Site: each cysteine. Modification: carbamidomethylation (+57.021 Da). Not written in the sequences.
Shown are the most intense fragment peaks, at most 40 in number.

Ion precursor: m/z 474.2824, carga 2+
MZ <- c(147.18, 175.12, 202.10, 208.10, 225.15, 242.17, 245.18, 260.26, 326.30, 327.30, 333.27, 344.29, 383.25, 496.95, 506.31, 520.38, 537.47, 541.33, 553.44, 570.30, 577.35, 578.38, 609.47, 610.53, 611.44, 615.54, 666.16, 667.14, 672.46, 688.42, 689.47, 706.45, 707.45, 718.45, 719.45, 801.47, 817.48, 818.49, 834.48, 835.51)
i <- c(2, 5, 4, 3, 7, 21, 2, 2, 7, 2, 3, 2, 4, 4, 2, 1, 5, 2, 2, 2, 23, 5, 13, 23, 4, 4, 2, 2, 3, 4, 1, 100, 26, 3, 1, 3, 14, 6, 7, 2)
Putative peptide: LQEGIFLK (very high, 99%)
Modified residues: none; Calculated monoisotopic mass: 946.5488 Da; Explained intensity: 67%; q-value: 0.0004; Precursor neutral mass: 946.550 Da; Residues the ladder does not order: G4-I5
Ions assigned: y(1) = 147.18 | b(2)-NH3 = 225.15 | b(2) = 242.17 | y(2) = 260.26 | b(5) = 541.33 | y(5) = 577.35 | y(5) iso1 = 578.38 | y(6) = 706.45 | y(6) iso1 = 707.45 | b(7) = 801.47 | y(7)-NH3 = 817.48 | y(7)-NH3 iso1 = 818.49 | y(7) = 834.48 | y(7) iso1 = 835.51

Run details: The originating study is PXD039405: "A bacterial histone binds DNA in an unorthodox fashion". The study tests whether the histone-fold protein Bd0055 is an abundant chromatin component in the predatory bacterium Bdellovibrio bacteriovorus. Label-free proteomics was done on whole cell extracts of attack-phase cells and on sucrose-gradient fractions (soluble top fraction versus nucleoid fraction) to measure protein abundance and nucleoid enrichment. This deposit holds whole cell extract runs and top-fraction runs, each in duplicate. The sample: organism: Bdellovibrio bacteriovorus; material: cells; extract: sucrose gradient top fraction (soluble cytosolic proteins); method: LTQ Orbitrap Velos, CID, 120 min stepped gradient. Enzyme: trypsin. Precursor fragmentation: CID. The fragment scans are low resolution (about ±0.5 m/z).